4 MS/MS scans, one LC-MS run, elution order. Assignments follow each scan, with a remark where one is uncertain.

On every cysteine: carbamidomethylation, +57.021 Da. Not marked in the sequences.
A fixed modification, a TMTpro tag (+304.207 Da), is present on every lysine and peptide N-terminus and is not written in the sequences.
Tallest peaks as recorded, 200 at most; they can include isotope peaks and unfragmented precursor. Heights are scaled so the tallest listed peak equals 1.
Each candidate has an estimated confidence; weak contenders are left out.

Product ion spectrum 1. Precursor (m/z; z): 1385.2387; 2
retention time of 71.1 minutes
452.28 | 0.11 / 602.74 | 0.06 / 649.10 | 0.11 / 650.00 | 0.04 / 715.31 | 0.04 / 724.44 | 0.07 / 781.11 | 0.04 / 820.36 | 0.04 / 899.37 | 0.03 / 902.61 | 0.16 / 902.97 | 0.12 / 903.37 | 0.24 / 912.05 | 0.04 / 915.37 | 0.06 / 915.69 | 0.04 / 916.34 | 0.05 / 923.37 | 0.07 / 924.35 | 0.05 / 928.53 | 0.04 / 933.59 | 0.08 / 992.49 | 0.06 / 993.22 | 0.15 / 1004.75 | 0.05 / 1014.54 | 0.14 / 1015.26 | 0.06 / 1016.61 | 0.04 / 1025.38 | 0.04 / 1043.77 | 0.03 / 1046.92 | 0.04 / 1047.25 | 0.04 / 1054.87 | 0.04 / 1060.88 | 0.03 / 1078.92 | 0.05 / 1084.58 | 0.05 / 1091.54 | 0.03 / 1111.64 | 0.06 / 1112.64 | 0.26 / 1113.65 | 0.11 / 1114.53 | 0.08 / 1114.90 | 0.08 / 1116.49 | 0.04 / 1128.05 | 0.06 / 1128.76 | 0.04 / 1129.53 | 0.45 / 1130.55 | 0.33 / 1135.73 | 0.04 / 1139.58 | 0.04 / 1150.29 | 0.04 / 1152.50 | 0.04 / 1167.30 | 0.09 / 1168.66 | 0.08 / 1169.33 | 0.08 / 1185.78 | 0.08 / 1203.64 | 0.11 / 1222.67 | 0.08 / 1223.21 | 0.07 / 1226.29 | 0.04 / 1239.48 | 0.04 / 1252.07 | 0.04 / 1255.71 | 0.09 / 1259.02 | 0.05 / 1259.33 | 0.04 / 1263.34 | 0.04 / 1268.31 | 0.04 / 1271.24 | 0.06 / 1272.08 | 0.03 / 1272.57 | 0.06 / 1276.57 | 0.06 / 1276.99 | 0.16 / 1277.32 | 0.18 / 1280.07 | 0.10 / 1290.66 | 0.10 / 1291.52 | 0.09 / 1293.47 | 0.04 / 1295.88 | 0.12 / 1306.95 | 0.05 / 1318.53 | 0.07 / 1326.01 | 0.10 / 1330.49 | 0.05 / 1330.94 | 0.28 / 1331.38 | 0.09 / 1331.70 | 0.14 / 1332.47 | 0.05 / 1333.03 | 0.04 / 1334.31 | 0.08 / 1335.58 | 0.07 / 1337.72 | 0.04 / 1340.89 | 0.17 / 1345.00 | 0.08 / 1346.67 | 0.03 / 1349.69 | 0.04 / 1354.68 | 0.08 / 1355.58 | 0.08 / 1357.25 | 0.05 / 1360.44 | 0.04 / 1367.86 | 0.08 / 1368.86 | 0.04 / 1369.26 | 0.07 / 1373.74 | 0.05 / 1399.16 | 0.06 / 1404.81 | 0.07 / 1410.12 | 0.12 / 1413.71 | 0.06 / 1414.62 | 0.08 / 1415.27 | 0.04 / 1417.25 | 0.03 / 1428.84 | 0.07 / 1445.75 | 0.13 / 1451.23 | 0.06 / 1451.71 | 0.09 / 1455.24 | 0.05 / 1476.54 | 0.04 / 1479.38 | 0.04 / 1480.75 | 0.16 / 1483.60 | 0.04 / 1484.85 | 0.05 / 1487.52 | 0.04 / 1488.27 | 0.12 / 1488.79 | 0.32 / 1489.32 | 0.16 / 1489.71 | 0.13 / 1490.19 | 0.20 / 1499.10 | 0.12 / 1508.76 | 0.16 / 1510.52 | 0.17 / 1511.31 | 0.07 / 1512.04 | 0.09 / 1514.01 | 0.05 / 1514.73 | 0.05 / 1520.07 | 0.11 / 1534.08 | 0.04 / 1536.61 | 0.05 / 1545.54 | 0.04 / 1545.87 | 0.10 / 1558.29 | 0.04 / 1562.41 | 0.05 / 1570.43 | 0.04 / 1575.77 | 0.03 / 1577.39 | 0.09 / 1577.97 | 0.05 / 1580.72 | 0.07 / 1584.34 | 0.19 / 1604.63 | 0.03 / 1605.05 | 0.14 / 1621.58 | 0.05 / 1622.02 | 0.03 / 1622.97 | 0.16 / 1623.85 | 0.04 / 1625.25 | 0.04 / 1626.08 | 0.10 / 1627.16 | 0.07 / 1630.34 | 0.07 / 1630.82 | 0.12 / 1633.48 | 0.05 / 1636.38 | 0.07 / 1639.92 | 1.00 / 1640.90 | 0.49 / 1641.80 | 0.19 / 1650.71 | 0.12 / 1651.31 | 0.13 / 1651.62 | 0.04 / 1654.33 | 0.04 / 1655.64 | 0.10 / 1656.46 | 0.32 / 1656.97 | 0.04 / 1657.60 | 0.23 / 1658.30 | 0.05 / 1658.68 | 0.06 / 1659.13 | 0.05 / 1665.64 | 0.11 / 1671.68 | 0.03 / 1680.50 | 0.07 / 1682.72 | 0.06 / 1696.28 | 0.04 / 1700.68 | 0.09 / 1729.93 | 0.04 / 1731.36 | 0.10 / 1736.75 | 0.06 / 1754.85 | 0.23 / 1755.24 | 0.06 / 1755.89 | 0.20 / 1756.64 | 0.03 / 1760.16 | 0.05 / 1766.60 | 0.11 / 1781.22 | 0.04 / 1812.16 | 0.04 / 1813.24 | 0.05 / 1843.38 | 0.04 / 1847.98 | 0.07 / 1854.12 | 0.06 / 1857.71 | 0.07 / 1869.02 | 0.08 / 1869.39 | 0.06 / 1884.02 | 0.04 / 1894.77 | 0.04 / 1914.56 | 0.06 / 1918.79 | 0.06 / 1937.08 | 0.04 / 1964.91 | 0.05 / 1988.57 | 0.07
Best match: FNWYVDGVEVHNAQTKPR as its M+1 isotope (prob. 80%) / something unlisted (prob. 20%)
Marked peaks:
  452.28 b(1)
  724.44 a(3)
  915.37 b(4)
  933.59 y(5)
  1014.54 b(5)
  1112.64 b(6)-NH3
  1113.65 b(6)-NH3 13C
  1129.53 b(6)
  1130.55 b(6) 13C
  1168.66 b(7)-H2O
  1255.71 y(8)
  1354.68 y(9)
  1414.62 b(9)
  1639.92 y(12)
  1640.90 y(12) 13C
  1650.71 b(11)
  1754.85 y(13)

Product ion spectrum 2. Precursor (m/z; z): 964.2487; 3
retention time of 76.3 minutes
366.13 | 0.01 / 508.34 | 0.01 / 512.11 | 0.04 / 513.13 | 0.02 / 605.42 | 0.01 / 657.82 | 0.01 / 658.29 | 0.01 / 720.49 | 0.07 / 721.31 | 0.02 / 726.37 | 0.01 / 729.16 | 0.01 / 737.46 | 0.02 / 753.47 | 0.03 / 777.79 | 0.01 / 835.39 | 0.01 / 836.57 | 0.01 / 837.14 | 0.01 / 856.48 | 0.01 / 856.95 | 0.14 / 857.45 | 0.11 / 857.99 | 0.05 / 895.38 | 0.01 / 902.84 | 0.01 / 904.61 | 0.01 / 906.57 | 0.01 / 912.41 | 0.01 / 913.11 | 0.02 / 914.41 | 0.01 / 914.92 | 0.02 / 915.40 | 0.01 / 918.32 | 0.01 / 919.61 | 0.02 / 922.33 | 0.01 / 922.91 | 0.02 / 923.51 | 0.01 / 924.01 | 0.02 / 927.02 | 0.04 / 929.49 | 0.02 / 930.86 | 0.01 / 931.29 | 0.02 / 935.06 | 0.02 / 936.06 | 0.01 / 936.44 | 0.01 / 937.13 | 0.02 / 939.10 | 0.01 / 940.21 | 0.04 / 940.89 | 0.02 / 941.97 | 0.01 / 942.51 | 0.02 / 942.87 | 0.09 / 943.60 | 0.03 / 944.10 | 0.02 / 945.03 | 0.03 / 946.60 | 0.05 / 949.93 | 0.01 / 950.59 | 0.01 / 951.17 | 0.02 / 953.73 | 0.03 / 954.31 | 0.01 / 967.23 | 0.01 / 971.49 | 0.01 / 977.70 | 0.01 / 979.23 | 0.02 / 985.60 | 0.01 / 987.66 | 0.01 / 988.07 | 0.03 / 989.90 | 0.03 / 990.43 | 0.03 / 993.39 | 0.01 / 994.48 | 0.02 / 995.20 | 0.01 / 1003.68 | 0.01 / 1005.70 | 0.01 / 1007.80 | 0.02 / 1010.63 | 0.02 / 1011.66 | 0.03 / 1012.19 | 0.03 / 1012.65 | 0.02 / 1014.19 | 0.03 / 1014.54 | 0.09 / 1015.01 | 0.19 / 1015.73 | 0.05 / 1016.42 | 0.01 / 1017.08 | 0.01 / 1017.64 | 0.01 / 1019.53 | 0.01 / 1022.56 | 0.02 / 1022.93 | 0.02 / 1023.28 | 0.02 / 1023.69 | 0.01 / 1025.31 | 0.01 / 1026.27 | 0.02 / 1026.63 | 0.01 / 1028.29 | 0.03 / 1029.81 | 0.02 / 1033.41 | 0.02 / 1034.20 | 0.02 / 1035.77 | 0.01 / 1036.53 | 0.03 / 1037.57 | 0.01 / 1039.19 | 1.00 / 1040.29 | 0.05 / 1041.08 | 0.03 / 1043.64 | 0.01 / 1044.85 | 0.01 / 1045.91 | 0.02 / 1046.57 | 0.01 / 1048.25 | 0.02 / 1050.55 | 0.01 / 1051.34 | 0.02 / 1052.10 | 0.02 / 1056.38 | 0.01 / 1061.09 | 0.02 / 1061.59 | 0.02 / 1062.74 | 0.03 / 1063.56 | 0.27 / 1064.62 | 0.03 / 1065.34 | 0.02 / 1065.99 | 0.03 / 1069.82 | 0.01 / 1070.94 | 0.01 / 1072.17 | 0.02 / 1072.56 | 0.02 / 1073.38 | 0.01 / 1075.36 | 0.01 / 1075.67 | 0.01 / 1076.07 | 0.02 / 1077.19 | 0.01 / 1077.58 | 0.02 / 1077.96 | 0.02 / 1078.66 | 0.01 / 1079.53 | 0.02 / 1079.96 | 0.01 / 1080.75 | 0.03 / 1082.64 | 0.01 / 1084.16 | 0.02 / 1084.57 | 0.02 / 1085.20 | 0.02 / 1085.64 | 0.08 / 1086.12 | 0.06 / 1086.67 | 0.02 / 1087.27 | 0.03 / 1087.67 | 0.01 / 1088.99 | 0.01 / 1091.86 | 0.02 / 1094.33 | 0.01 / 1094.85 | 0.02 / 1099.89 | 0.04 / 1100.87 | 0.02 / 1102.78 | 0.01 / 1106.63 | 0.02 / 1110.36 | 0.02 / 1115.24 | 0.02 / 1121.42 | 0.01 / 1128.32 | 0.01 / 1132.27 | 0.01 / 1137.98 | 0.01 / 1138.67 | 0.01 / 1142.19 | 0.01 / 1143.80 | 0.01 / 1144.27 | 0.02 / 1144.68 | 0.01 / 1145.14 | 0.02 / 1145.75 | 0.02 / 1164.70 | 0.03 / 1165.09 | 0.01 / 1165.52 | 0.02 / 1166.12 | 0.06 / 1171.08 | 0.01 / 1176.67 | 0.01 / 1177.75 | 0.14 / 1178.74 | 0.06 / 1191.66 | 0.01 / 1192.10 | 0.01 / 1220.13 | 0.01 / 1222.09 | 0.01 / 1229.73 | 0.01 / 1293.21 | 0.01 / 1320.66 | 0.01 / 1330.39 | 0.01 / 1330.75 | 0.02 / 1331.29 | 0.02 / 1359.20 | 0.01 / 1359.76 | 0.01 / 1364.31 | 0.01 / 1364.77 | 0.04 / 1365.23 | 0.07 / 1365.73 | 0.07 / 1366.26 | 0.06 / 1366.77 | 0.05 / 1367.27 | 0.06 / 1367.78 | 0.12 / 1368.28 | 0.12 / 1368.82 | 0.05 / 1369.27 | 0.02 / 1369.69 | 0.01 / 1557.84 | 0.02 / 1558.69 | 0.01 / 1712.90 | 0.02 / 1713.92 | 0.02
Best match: KVLLDGVQNPRPEDLVGK as its M+1 isotope (prob. 40%) / something unlisted (prob. 60%)
Marked peaks:
  720.49 y(4)
  721.31 y(4) 13C
  737.46 b(1)
  856.95 y(13)^2+
  946.60 y(6)-H2O
  1062.74 b(4)
  1085.64 b(14)^2+
  1177.75 b(5)
  1178.74 b(5) 13C
  1712.90 y(13)
  1713.92 y(13) 13C

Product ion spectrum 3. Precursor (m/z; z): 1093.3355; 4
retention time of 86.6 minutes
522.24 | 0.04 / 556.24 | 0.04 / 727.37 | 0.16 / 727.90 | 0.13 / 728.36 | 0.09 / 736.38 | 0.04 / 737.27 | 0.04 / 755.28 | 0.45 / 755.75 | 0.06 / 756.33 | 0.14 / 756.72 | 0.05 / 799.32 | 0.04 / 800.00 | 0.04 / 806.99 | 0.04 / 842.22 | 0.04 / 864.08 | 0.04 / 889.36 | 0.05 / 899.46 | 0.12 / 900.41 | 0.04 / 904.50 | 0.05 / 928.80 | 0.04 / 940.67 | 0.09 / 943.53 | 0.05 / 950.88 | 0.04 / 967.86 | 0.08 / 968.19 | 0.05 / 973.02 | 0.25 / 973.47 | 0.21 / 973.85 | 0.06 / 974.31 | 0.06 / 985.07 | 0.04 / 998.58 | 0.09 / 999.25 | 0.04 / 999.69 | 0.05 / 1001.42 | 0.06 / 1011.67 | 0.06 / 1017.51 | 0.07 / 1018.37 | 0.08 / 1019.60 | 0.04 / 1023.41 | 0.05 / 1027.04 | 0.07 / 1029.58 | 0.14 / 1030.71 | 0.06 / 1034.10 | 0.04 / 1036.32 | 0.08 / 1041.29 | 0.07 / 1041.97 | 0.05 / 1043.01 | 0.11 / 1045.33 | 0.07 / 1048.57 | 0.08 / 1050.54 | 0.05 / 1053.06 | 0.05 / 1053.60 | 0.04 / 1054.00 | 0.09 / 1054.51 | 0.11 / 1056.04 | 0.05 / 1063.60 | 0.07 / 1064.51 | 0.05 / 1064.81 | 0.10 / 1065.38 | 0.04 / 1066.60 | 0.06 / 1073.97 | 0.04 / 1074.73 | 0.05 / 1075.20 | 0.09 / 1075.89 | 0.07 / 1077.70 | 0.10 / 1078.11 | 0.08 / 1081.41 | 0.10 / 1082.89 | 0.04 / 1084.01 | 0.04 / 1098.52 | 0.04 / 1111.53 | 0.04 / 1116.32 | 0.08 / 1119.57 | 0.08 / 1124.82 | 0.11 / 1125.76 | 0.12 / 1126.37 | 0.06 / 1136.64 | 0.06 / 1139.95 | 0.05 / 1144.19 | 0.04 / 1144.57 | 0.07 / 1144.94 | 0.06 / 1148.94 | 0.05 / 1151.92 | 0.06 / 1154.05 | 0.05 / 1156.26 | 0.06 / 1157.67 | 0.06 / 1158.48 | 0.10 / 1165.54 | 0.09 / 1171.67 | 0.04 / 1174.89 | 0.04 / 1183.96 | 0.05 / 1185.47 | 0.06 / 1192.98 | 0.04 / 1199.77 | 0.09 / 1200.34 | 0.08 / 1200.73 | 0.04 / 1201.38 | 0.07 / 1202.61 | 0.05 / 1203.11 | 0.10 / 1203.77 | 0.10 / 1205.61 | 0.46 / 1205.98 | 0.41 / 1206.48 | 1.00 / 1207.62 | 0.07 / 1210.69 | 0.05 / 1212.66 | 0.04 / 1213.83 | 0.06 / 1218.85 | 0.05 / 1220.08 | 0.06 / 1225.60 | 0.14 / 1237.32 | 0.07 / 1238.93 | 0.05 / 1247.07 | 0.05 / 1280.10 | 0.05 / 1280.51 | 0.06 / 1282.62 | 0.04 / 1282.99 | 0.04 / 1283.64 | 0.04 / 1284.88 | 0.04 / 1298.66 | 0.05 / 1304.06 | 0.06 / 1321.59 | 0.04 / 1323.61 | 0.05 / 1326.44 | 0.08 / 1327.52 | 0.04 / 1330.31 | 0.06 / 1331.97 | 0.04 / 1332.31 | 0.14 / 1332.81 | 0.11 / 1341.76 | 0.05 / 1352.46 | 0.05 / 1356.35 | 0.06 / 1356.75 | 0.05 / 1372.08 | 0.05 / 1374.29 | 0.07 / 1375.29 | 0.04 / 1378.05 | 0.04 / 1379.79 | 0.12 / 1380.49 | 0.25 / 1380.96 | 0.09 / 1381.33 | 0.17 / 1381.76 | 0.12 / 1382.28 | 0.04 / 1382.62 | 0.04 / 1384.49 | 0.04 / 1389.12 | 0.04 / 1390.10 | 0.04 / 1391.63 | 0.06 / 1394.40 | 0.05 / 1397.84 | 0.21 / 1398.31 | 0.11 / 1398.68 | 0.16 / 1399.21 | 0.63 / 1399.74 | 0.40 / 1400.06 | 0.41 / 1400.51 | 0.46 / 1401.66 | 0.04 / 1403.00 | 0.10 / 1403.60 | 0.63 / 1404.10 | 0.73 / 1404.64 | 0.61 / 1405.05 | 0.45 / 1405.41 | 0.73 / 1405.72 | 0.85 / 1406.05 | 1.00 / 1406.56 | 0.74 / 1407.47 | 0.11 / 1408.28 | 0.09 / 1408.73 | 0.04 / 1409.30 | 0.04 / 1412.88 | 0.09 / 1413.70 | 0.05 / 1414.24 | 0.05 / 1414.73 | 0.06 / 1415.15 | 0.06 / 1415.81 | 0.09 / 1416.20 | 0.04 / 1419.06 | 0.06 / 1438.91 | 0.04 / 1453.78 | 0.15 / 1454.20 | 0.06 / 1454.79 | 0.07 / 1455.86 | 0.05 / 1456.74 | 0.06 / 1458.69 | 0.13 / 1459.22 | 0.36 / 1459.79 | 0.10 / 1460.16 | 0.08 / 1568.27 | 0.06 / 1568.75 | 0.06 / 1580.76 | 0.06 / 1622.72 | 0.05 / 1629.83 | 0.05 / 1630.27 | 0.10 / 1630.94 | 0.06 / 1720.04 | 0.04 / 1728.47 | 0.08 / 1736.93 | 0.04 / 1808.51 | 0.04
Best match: AYTDLSRPYSLFSYNTQ[+0.9840]GKDNELVVYKER (prob. 30%) / AYTDLSRPYSLFSYN[+0.9840]TQGKDNELVVYKER (prob. 25%) / AYTDLSRPYSLFSYNTQGKDNELVVYKER as its M+1 isotope (prob. 25%) / something unlisted (prob. 20%)
Protein match: Pentraxin family member (APCS, F7H1V9)
Marked peaks (top candidate):
  727.37 y(9)^2+ or a(4)
  736.38 y(3)
  755.28 b(4)
  899.46 y(4)
  900.41 y(4) 13C
  998.58 y(5)
  1029.58 y(12)^2+
  1111.53 b(7)
  1205.98 y(25)^3+
  1210.69 y(7)
  1400.51 y(18)^2+
  1453.78 y(9)
  1458.69 b(10)
  1459.22 b(20)^2+
  1568.75 y(10)
  1630.27 y(22)^2+

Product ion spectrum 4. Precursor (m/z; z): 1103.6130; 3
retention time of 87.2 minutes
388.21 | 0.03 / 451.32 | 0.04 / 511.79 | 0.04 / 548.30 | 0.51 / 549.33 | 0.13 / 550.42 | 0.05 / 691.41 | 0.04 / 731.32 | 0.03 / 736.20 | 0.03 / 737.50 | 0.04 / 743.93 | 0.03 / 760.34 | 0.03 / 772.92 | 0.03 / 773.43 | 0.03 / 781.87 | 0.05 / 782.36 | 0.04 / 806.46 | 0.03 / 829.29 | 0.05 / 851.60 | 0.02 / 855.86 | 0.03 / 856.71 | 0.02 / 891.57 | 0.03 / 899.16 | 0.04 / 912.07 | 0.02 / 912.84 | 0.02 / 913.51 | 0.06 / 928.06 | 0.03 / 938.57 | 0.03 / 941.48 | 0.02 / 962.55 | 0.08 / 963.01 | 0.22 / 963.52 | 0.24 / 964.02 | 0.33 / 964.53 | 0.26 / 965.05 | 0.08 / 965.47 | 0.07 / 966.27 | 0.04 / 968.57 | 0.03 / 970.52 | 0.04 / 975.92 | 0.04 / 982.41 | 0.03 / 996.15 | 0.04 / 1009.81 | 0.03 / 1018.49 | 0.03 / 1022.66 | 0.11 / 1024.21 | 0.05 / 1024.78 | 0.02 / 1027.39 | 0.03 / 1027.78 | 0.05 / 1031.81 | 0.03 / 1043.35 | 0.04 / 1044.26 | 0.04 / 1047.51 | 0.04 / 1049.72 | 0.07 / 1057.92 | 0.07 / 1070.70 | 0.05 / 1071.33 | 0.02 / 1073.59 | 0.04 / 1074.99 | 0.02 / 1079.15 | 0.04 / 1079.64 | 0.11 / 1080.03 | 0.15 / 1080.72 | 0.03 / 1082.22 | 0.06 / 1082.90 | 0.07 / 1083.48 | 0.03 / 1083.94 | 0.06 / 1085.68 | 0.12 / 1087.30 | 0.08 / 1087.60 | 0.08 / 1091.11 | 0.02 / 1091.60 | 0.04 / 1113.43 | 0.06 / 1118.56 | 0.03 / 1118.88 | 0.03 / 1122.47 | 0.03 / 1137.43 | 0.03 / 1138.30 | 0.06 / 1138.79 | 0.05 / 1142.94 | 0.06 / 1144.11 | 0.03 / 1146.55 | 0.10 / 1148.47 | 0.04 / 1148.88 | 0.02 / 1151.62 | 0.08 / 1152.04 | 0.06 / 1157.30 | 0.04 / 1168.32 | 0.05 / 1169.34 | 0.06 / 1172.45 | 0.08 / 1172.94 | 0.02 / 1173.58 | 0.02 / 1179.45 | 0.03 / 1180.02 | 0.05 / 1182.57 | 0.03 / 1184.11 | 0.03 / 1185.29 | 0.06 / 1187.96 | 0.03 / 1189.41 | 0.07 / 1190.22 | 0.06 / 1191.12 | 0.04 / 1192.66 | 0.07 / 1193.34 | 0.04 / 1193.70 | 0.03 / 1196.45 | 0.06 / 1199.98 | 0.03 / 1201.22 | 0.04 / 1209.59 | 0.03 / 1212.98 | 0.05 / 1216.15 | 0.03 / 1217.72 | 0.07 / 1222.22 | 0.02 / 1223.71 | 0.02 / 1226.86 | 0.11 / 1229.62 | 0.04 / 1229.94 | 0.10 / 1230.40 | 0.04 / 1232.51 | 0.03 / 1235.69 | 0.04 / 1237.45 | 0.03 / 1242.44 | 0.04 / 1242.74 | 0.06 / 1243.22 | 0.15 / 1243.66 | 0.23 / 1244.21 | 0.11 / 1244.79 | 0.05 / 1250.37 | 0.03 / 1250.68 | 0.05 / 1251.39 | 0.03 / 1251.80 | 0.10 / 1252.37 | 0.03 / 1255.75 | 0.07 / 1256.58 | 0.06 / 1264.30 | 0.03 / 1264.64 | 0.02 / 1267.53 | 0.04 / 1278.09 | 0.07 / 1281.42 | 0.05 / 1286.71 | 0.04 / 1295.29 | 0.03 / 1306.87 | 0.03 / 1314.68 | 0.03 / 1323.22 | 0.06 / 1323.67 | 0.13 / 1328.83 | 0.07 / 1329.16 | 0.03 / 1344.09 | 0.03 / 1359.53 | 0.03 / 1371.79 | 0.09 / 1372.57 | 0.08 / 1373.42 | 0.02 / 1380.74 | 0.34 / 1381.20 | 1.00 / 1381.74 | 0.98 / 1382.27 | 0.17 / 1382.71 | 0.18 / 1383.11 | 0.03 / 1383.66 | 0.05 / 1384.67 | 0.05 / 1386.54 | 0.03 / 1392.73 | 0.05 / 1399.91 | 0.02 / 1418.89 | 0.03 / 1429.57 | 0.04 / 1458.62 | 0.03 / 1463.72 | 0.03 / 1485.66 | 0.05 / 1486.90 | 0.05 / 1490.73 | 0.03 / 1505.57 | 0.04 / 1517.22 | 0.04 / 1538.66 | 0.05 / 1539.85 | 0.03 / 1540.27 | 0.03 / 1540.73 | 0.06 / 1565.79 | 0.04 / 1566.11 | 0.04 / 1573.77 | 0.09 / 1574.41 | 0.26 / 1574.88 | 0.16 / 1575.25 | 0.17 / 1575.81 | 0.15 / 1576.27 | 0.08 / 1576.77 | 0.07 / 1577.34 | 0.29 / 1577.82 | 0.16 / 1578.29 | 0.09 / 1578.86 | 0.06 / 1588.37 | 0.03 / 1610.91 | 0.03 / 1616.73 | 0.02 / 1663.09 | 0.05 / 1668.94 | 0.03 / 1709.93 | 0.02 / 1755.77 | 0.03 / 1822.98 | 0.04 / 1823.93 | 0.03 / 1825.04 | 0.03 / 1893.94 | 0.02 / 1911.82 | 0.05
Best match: KIGDEYFTFITECKDPK as its M+1 isotope (prob. 90%)
Modified residues: only the fixed ones; Protein match: T-complex protein 1 subunit gamma (CCT3, G7MDZ6)
Marked peaks:
  451.32 y(1)
  548.30 y(2)
  549.33 y(2) 13C
  737.50 b(1)
  963.01 b(11)^2+
  1022.66 b(4)
  1151.62 b(5)
  1229.94 y(15)^2+
  1255.75 y(5)
  1256.58 y(5) 13C
  1323.67 b(14)^2+
  1371.79 b(15)-H2O^2+
  1381.20 b(15)^2+
  1709.93 b(9)
  1822.98 b(10)
  1823.93 b(10) 13C

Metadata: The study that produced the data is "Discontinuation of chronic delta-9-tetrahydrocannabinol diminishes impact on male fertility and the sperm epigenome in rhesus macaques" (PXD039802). The sample derives from Macaca mulatta. Sample details: run type: fraction series; material: seminal fluid; mixed conditions: pre-THC, moderate THC, heavy THC and post-discontinuation samples plus pooled reference. The peptides come from proteins digested with trypsin. The instrument was Orbitrap Fusion. Fragment m/z values are accurate only to about 0.5.